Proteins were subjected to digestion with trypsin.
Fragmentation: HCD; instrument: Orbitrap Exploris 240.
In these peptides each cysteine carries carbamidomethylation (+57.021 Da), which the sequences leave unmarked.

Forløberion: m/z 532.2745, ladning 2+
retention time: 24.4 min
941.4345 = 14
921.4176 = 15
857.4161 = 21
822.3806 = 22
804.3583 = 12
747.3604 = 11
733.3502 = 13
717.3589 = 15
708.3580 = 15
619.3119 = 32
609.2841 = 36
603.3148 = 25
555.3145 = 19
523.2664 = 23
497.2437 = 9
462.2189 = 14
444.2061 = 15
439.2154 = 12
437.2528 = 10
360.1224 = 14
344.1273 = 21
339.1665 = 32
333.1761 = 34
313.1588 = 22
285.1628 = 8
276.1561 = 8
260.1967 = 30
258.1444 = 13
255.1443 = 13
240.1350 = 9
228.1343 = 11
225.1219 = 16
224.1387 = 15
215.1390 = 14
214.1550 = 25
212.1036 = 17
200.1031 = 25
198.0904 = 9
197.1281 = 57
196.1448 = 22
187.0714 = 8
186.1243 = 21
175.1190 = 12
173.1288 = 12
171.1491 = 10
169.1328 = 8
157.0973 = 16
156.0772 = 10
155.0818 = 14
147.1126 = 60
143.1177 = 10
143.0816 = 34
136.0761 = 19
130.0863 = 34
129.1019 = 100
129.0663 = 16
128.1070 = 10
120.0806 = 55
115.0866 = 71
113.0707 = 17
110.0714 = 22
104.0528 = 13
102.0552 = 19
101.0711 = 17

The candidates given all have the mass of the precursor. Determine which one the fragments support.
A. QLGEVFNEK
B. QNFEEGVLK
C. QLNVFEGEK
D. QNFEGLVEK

The peptide is QLNVFEGEK (C). Matched b and y ions: 2 for A, 3 for B, 6 for C and 2 for D.

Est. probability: 99%
Annotation: 147.1126: y1, 276.1561: y2, 333.1761: y3, 462.2189: y4, 609.2841: y5, 708.3580: y6, 129.1019: y1-H2O, 130.0863: y1-NH3, 258.1444: y2-H2O, 444.2061: y4-H2O, 224.1387: b2-H2O, 225.1219: b2-NH3, 339.1665: b3-NH3, 437.2528: b4-H2O, 101.0711: a1, 214.1550: a2, 523.2664: prec-H2O++, 102.0552: imm E, 120.0806: imm F